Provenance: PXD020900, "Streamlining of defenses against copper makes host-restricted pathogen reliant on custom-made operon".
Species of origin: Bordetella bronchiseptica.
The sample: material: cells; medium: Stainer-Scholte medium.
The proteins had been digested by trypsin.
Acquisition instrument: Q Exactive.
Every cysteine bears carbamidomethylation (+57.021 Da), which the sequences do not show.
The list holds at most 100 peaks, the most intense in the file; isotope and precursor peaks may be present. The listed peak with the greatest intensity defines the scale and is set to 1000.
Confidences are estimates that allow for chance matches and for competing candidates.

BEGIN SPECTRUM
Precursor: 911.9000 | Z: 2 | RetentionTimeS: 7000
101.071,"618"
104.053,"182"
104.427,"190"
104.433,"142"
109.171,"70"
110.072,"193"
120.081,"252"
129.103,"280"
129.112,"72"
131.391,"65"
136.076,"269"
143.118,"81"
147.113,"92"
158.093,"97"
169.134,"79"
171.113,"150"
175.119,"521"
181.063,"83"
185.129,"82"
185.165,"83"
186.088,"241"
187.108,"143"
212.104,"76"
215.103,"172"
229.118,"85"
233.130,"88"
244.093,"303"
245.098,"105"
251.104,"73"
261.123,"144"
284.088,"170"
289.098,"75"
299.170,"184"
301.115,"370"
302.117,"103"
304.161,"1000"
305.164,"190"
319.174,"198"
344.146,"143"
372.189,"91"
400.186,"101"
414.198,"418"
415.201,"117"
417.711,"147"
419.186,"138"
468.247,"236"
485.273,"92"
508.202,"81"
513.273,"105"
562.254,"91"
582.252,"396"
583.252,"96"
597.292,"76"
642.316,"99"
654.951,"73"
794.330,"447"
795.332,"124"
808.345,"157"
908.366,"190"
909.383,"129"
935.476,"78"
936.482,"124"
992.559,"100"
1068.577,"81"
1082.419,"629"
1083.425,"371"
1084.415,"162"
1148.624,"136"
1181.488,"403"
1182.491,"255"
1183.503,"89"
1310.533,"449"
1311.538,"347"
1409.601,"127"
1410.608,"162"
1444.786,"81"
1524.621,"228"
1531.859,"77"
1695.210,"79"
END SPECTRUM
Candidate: LGQDVEVCNPEYDER (0.99)
PTMs: only the fixed ones
Mass error: +0.8 ppm
Bond coverage: 11 of 14
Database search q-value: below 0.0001
Observed mass: 1821.785 Da
Fragment annotation: y1 +R at 175.119, y2 +E at 304.161, y3 +D at 419.186, y4 +Y at 582.252, y6 +PE at 808.345, y8 +CN at 1082.419, y9 +V at 1181.488, y10 +E at 1310.533, y11 +V at 1409.601, y12 +D at 1524.621, b2 +LG at 171.113, b3 +Q at 299.170, b4 +D at 414.198, b6 +VE at 642.316, y1-NH3 at 158.093, a2 at 143.118, internal GQ at 186.088, internal DV-CO at 187.108, internal NP at 212.104, internal DV at 215.103, internal VE at 229.118, internal QD at 244.093, internal GQD at 301.115, internal DVE at 344.146, Q immonium at 101.071, R immonium at 129.112, Y immonium at 136.076, internal QD M+1 at 245.098, internal GQD M+1 at 302.117, y2 M+1 at 305.164, b4 M+1 at 415.201, y4 M+1 at 583.252, y8 M+1 at 1083.425, y9 M+1 at 1182.491, y9 M+2 at 1183.503, y10 M+1 at 1311.538, y11 M+1 at 1410.608